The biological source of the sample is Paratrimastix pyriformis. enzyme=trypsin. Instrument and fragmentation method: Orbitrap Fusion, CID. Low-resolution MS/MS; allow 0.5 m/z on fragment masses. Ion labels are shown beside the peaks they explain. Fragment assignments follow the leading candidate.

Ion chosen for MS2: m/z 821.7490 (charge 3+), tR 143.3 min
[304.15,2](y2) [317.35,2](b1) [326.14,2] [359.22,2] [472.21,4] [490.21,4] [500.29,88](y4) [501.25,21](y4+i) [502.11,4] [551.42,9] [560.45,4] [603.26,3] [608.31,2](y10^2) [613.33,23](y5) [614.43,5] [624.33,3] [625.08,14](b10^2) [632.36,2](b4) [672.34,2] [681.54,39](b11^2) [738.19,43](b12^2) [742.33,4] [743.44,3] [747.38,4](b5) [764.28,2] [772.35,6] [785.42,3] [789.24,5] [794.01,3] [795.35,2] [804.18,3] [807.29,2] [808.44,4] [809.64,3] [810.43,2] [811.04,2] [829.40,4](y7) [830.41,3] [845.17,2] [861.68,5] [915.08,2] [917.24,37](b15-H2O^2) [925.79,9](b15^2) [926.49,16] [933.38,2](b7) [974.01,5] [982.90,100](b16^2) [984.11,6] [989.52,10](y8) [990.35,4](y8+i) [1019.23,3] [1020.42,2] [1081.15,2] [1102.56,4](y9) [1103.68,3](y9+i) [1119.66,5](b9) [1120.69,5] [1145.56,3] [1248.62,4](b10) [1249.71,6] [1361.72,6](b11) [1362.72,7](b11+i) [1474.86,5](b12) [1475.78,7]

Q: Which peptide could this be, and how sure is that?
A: [TMT6plex]-SPAFDADSVEILC[Carbamidomethyl]SELPVER
Estimated confidence: 99%

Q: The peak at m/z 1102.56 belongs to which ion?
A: The peak at m/z 1102.56 belongs to y9, i.e. the last 9 residues (LCSELPVER), charge 1+.